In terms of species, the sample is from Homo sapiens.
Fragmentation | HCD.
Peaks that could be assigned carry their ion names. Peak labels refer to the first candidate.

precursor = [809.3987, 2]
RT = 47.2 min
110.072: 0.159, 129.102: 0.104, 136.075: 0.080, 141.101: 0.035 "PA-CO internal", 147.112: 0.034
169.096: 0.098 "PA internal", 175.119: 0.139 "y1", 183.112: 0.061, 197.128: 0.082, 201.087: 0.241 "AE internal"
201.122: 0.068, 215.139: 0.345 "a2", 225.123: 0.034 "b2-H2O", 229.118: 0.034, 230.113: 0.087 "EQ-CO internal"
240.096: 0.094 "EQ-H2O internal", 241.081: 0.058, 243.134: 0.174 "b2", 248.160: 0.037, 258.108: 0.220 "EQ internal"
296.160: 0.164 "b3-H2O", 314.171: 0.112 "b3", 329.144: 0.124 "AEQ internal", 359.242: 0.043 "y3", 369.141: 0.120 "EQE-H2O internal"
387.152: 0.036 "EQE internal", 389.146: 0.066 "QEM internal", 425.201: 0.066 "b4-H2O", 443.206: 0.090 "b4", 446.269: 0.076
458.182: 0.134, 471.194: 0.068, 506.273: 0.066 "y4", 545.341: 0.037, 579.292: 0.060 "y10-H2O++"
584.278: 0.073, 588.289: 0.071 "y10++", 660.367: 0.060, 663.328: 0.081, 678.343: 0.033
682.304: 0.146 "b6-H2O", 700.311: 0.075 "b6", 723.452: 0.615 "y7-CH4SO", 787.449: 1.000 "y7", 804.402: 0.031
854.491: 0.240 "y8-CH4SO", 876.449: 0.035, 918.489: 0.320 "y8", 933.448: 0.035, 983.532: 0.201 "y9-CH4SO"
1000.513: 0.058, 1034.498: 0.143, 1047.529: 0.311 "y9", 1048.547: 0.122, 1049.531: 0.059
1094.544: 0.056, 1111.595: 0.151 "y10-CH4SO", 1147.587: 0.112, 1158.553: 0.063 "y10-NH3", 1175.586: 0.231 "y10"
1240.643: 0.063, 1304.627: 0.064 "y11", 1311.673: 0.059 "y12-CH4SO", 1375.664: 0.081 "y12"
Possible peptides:
* EIAEQEMPALM[Oxidation]ALR (confident)
Calculated mass: 1616.7902 Da; Precursor error: -4.6 ppm; Bonds covered: 9 of 13; Source protein: Adenosylhomocysteinase 3 (AHCYL2, Q96HN2); Residues: 202-215; Precursor neutral mass: 1616.783 Da